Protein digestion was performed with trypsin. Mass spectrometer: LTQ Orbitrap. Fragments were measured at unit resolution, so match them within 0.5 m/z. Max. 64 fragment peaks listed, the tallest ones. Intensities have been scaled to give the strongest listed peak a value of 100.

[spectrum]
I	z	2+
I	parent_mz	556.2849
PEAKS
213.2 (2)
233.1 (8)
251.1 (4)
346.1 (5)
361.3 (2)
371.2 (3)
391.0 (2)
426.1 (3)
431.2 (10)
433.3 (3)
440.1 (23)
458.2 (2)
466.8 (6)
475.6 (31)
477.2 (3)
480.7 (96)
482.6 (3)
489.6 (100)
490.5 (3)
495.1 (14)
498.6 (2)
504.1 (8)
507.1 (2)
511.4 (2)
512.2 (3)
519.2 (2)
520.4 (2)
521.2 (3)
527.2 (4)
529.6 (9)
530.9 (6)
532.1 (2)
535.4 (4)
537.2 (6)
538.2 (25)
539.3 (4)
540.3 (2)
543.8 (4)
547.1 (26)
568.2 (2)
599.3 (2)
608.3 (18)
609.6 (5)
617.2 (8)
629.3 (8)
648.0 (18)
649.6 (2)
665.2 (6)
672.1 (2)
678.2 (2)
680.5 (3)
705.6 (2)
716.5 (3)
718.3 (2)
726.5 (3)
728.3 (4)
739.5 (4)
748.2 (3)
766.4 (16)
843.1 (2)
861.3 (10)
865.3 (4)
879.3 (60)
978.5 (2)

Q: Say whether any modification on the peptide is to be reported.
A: Modifications to report: none.

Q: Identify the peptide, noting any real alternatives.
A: EHDILGTLVD
Chance of being right: 0.99

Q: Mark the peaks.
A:
| m/z | ion |
|---|---|
| 233.1 | y2 |
| 346.1 | y3 |
| 431.2 | b8-H2O++ |
| 440.1 | b8++ |
| 480.7 | b9-H2O++ |
| 489.6 | b9++ |
| 495.1 | b4 |
| 504.1 | y5 |
| 547.1 | p-H2O++ |
| 608.3 | b5 |
| 617.2 | y6 |
| 665.2 | b6 |
| 748.2 | b7-H2O |
| 766.4 | b7 |
| 861.3 | b8-H2O |
| 879.3 | b8 |
| 978.5 | b9 |

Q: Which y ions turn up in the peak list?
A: y2, y3, y5 and y6.

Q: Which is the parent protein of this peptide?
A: Protein groES (P0524G08.116, A3BMP5), residues 89 to 98.

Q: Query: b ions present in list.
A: b4, b5, b6, b7, b8 and b9.

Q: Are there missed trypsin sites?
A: None.